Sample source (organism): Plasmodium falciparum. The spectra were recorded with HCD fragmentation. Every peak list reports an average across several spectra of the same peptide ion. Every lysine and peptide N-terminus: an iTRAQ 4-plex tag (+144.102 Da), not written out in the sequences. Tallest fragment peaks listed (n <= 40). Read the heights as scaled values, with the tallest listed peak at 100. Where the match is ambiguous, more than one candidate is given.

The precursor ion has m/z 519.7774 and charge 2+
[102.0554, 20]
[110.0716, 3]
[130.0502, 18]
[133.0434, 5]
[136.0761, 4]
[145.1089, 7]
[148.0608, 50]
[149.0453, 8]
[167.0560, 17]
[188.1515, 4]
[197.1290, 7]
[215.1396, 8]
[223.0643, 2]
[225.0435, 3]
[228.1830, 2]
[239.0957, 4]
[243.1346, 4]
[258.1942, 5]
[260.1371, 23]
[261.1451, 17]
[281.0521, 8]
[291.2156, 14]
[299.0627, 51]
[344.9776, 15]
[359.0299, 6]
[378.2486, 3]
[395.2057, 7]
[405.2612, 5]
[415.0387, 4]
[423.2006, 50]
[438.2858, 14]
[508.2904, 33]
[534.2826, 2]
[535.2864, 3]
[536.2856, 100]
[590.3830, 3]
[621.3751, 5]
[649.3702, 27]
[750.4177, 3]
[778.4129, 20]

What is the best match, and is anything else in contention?
DYLIEIE (99%)

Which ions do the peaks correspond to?
536.29 b3 | 423.20 b2 | 148.06 y1 | 508.29 a3 | 649.37 b4 | 260.14 b1 | 102.06 immonium E | 778.41 b5 | 130.05 y1-H2O | 261.15 y2 | 395.21 a2 | 145.11 intact tag | 621.38 a4 | 243.13 y2-H2O | 136.08 immonium Y | 750.42 a5